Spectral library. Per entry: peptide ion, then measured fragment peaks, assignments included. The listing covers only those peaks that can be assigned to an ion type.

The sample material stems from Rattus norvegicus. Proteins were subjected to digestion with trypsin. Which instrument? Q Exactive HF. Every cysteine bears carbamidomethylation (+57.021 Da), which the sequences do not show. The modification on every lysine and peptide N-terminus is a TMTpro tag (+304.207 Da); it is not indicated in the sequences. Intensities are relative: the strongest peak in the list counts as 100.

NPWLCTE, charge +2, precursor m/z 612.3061
148.060|16(y1)  159.092|9(immonium W)  231.097|9(y2-H2O)  234.091|11(CT-CO internal)  249.108|24(y2)  256.144|6(PW-CO internal)  262.085|11(CT internal)  274.122|4(LC internal)  284.139|14(PW internal)  305.214|10(tag ion)
391.128|6(y3-H2O)  391.262|6(a1)  409.138|7(y3)  419.257|100(b1)  516.310|24(b2)  674.394|82(a3)  702.389|71(b3)  787.478|10(a4)  815.473|26(b4)
ID confidence: secure, 99%